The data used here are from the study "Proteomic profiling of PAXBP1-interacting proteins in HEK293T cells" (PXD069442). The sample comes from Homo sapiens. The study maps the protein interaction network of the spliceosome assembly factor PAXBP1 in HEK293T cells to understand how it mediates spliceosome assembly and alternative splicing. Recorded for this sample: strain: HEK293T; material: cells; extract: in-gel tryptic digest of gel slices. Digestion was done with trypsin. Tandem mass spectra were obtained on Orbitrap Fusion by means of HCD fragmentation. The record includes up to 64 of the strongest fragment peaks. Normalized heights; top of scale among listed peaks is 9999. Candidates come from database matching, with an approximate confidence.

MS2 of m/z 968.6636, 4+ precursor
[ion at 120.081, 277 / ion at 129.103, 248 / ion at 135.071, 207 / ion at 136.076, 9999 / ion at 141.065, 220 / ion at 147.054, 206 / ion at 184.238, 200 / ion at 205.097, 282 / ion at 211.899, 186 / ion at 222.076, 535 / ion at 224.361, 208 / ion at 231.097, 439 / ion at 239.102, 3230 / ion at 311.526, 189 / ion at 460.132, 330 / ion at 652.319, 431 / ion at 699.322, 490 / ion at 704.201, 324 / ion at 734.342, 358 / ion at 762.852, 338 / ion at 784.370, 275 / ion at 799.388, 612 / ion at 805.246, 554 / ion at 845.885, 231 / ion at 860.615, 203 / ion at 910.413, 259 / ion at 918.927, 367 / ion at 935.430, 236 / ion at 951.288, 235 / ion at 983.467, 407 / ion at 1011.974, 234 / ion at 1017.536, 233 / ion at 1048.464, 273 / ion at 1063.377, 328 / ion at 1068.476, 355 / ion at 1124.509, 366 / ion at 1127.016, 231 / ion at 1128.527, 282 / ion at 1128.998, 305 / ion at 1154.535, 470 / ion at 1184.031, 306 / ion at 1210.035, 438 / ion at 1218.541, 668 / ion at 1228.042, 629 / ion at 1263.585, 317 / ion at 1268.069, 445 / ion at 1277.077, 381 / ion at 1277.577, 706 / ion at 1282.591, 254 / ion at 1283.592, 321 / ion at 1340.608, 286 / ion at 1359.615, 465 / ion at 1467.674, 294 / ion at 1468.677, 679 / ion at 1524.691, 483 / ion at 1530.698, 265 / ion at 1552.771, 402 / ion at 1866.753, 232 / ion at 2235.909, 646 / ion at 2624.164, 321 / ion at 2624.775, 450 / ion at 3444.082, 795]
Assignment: GFGSFRFPSGNQGGAGPSQGSGGGTGGSVYTEDNDDDLYG
Confidence: good, 90%
Lower-ranked matches: none close
Elemental formula: C163H231N47O64 | Calculated mass: 3870.6266 Da | Precursor mass error: -0.3 ppm | Explained intensity: 63% | Cleavages seen: 13 of 39 | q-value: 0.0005 | Source protein: Transitional endoplasmic reticulum ATPase (VCP, P55072) | Neutral mass: 3870.625 Da
Fragment assignments: 120.081 -> Imm-F, 136.076 -> Imm-Y, 205.097 -> b2, 231.097 -> internal-TE, 239.102 -> y2, 460.132 -> internal-DNDD, 652.319 -> b6, 734.342 -> b15 2+, 762.852 -> b16 2+, 799.388 -> b7, 845.885 -> b18-H2O 2+, 910.413 -> b19-NH3 2+, 918.927 -> b19 2+, 983.467 -> b9, 1127.016 -> b25 2+, 1154.535 -> b11, 1184.031 -> b27 2+, 1218.541 -> b28-H2O 2+, 1268.069 -> b29-H2O 2+, 1277.077 -> b29 2+, 1277.577 -> b29 2+ isotope, 1282.591 -> b12, 1283.592 -> b12 isotope, 1467.674 -> b15, 1524.691 -> b16